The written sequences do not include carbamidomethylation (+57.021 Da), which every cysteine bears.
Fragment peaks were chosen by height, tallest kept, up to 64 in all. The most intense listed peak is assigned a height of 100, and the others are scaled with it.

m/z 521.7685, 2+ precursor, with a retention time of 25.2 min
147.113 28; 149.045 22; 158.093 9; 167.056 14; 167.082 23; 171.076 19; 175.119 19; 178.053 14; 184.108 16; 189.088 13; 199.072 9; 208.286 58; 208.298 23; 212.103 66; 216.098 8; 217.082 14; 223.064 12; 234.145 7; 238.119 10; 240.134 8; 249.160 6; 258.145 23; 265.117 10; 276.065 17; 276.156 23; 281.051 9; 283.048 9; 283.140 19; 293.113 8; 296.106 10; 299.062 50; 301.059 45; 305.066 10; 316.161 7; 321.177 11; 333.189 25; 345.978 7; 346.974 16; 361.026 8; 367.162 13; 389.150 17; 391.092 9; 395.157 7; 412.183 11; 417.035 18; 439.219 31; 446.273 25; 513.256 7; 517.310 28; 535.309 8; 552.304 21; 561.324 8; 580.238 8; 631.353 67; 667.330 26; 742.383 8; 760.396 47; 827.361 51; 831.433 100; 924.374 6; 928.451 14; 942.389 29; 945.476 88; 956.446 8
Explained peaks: y8+ 831.433, y9+ 945.476, y6+ 631.353, b2+ 212.103, y7+ 760.396, y5+ 517.310, y3+ 333.189, y4+ 446.273, b3+ 283.140, y1+ 175.119, a2+ 184.108, y9-NH3+ 928.451, b4+ 412.183, y1-NH3+ 158.093, y7-H2O+ 742.383, b6-NH3+ 580.238, b4-NH3+ 395.157, precursor-NH3++ 513.256, y3-NH3+ 316.161
Rank 1: PNAENAISAR
ID confidence: 99%
Mods: none; Calculated monoisotopic mass: 1041.5203 Da; Matched intensity: 42%; Cleavages seen: 8 of 9; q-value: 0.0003; Protein match: Putative phospholipase B-like 2 (Plbd2, Q3TCN2); Location: 504-513; Species: Mus musculus; Observed mass: 1041.522 Da

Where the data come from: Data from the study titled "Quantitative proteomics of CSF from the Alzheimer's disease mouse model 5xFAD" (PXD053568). The sample was taken from Mus musculus. Sample conditions: material: cerebrospinal fluid. The protease here was trypsin. Instrument: Q Exactive HF (fragmentation by HCD).